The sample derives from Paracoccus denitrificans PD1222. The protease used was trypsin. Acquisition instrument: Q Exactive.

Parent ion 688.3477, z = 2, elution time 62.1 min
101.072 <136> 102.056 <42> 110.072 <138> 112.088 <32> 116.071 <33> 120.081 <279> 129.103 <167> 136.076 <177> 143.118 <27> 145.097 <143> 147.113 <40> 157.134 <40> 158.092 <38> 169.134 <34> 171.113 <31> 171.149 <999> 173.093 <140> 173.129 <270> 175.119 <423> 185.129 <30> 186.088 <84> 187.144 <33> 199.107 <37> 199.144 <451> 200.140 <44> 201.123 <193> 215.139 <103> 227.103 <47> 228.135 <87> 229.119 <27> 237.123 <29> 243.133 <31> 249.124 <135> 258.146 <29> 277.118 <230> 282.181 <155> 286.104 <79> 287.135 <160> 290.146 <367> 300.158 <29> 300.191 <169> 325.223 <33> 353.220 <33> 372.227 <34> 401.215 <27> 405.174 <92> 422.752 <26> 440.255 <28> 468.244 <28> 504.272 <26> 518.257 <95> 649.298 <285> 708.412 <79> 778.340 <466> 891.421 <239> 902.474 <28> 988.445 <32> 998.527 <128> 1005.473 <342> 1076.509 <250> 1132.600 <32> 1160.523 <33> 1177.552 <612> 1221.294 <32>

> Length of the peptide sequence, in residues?
Residue count: 12.

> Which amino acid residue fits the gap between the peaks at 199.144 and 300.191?
For a gap of 101.047, the match is threonine (T), with residue mass 101.048.

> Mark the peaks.
immonium E	102.056
immonium R-NH3	112.088
internal TA-CO	145.097
y1-NH3	158.092
a2	171.149
internal TA	173.093
internal VT-CO	173.129
y1	175.119
internal AN	186.088
b2	199.144
internal NL-CO	200.140
internal VT	201.123
internal LE-CO	215.139
internal NL	228.135
internal ID	229.119
internal LE	243.133
b3-H2O	282.181
internal TAN	287.135
y2	290.146
b3	300.191
b4-H2O	353.220
y3	405.174
b5-NH3	468.244
y4	518.257
y5	649.298
y6	778.340
y7	891.421
y8-NH3	988.445
y8	1005.473
y9	1076.509
y10-NH3	1160.523
y10	1177.552

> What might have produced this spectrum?
VVTANLEMIDDR (99%)

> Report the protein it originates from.
Bifunctional uridylyltransferase/uridylyl-removing enzyme (glnD, A1B928), residues 430 to 441.

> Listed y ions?
y1, y2, y3, y4, y5, y6, y7, y8, y9 and y10.